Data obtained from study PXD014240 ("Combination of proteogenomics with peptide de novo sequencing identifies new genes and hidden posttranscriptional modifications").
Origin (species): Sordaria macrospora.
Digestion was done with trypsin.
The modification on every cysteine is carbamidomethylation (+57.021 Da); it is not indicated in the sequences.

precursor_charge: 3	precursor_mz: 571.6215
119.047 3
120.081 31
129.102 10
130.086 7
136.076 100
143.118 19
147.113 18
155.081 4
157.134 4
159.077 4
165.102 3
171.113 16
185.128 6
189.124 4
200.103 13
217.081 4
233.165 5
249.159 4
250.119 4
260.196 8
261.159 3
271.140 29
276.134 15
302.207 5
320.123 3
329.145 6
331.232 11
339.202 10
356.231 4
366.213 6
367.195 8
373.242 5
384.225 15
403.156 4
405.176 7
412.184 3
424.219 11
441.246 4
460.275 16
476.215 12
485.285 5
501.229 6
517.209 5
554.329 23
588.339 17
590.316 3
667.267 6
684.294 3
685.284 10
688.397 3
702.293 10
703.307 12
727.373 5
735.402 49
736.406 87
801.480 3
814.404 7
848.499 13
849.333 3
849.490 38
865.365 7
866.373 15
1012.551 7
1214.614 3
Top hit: VAGDSASNYLFQEALK
Assignment confidence: high, 99%
Lower-ranked matches: n/a
Formula: C76H117N19O26
Monoisotopic mass: 1711.8417 Da
Matched intensity: 51%
Bonds covered: 9 of 15
Protein's organism: Sordaria macrospora
Neutral mass: 1711.843 Da
Peak annotations:
m/z 147.113: y1+
m/z 260.196: y2+
m/z 331.232: y3+
m/z 460.275: y4+
m/z 588.339: y5+
m/z 735.402: y6+
m/z 171.113: b2+
m/z 501.229: b6+
m/z 865.365: b9+
m/z 129.102: y1-H2O+
m/z 130.086: y1-NH3+
m/z 412.184: b5-H2O+
m/z 684.294: b8-H2O+
m/z 685.284: b8-NH3+
m/z 143.118: a2+
m/z 157.134: int(AL-CO)
m/z 159.077: int(SA)
m/z 185.128: int(AL)
m/z 233.165: int(LF-CO)
m/z 261.159: int(LF)
m/z 276.134: int(FQ)
m/z 329.145: int(QEA)
m/z 405.176: int(FQE)
m/z 424.219: int(YLF)
m/z 476.215: int(FQEA)
m/z 120.081: Imm-F
m/z 136.076: Imm-Y